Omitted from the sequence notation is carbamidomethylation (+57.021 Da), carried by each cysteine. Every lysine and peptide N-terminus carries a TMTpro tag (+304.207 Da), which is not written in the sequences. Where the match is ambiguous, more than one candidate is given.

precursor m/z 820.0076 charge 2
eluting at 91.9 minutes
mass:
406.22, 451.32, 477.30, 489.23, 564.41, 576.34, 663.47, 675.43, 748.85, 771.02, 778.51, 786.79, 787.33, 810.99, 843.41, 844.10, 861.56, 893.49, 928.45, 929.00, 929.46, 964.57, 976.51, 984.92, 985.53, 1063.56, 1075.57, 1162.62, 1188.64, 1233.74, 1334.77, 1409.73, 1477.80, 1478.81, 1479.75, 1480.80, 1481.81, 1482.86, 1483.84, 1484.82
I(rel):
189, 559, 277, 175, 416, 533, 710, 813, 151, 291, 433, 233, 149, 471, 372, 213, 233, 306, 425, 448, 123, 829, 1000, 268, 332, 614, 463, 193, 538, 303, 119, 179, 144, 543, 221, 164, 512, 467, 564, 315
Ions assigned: 451.32 -> y_1 +K; 564.41 -> y_2 +L; 663.47 -> y_3 +V; 778.51 -> y_4 +D; 964.57 -> y_5 +W; 1063.56 -> y_6 +V; 1162.62 -> y_7 +V; 1233.74 -> y_8 +A; 406.22 -> b_1 +T; 477.30 -> b_2 +A; 576.34 -> b_3 +V; 675.43 -> b_4 +V; 861.56 -> b_5 +W; 976.51 -> b_6 +D; 1075.57 -> b_7 +V; 1188.64 -> b_8 +L; 810.99 -> parent-H2O++
Call: TAVVWDVLK, probability 99%
Molecular formula: C65[13C]14H129N13[15N]4O19
Theoretical neutral mass: 1638.0002 Da
Error: +0.3 ppm
Explained intensity: 56%
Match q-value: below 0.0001
Organism: Streptomyces formicae
Observed mass: 1638.001 Da
Stretches of unproven order: none

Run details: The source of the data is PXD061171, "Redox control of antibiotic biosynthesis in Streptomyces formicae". Species: Streptomyces formicae. Conditions of this sample: material: whole-cell biomass; medium: SFM agar; time: 5 days growth. The digesting enzyme was trypsin. These are CID spectra acquired on Orbitrap Eclipse. Expect fragment mass errors of up to 0.5 m/z.